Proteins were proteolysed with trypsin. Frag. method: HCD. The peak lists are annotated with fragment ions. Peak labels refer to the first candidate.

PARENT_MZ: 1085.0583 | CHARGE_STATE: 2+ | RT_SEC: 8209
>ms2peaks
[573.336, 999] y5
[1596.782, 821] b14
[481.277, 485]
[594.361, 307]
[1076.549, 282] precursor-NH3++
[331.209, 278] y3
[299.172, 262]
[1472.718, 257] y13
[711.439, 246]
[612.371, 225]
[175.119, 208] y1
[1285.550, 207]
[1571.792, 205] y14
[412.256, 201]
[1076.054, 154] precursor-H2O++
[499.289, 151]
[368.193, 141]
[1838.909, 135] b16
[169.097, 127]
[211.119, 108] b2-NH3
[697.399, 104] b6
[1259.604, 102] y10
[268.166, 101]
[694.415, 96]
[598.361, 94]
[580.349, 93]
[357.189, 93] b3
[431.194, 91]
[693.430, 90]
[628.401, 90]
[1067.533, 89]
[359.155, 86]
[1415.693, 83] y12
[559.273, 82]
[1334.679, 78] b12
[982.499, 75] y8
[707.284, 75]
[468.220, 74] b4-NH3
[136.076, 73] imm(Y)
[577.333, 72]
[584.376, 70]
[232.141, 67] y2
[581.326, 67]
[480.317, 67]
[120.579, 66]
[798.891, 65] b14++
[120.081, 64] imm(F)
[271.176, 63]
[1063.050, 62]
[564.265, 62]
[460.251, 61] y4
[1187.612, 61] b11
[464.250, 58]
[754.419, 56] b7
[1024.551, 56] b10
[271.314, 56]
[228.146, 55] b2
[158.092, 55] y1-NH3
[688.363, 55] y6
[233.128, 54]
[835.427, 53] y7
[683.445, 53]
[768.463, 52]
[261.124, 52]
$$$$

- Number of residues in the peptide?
  Peptide length = 19 residues.

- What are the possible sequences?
  AREQIVGGVNYFFDIEVGR
Reliability: almost certain, 99%

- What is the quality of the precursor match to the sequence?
  The m/z calculates to 1085.0580, so the error is +0.3 ppm.

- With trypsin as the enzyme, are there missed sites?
  1, C-terminal to R2.